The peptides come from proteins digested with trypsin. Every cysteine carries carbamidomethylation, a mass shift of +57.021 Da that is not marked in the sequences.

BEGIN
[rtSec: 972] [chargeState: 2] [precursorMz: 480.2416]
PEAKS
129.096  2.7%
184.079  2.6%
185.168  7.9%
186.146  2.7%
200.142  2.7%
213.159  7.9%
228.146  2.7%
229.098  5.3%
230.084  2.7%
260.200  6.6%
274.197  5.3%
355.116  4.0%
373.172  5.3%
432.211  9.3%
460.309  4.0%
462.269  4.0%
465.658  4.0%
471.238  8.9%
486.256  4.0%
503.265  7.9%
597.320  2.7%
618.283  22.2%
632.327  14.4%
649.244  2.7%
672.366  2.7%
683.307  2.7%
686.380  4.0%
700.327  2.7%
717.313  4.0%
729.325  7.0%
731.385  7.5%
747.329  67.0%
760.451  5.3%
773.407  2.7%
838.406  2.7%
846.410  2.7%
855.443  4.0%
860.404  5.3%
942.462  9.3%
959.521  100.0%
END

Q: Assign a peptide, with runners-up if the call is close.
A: VLEDAEQR
Chance of being right: 0.99

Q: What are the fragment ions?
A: {"a2": 185.17, "b2": 213.16, "y3": 432.21, "prec-H2O++": 471.24, "y4": 503.27, "y5": 618.28, "y6-H2O": 729.33, "y6": 747.33, "y7": 860.40}

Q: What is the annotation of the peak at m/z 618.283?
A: Ion y5 is the peak at m/z 618.283: the last 5 residues (DAEQR), charge 1+.

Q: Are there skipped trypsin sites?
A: Count: 0.

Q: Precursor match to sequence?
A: m/z (calc) = 480.2433; error = -3.5 ppm.

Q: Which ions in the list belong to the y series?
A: y3, y4, y5, y6 and y7.